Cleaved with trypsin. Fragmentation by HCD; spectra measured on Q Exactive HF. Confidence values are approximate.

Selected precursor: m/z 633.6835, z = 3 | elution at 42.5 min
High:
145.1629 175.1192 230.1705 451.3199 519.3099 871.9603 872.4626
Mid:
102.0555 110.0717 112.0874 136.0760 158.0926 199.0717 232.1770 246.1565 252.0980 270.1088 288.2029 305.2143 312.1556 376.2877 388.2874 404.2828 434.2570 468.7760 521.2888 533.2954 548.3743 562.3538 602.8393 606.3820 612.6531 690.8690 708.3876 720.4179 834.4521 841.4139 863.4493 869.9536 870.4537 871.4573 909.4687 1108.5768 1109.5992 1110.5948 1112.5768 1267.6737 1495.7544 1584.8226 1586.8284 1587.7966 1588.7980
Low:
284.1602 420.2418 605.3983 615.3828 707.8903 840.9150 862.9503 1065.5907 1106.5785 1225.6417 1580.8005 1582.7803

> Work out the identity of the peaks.
175.1192 = y1 | 468.7760 = y5++ | 1065.5907 = y6 | 533.2954 = y6++ | 690.8690 = y9++ | 1495.7544 = y10 | 404.2828 = b1 | 519.3099 = b2 | 834.4521 = b5 | 158.0926 = y1-NH3 | 376.2877 = a1 | 102.0555 = immonium E | 112.0874 = immonium R-NH3 | 305.2143 = whole tag

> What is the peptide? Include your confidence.
[TMTpro]-VDISDEAQ[Deamidated]K[TMTpro]ER (very likely, 95%)

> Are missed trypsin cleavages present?
Yes; the enzyme missed 1, after K9.